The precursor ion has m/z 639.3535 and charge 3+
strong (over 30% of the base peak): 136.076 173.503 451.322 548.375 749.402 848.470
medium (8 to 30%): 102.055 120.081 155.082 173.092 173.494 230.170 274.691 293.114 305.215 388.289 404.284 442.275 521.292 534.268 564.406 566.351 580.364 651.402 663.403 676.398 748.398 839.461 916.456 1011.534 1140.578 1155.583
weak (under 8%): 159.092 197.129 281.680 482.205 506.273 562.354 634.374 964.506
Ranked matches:
1. (tmtpro)-ESLDVYELDPK(tmtpro) [firm]
Molecular formula: C74[13C]14H140N14[15N]4O28 | Theoretical neutral mass: 1915.0436 Da | Error: -2.5 ppm | Bonds covered: 9 of 10 | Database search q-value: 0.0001 | Organism: Mus musculus | Measured neutral mass: 1915.039 Da
Fragment assignments: Imm-E = 102.055, Imm-Y = 136.076, y2²⁺ = 274.691, internal YE = 293.114, intact tag = 305.215, y1 = 451.322, b2 = 521.292, y2 = 548.375, b3 = 634.374, y3 = 663.403, b4 = 749.402, b5 = 848.470, b6 = 1011.534, b7 = 1140.578

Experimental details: Sample: Mus musculus. Digestion was done with trypsin. Instrument = Orbitrap Fusion; fragmentation = HCD.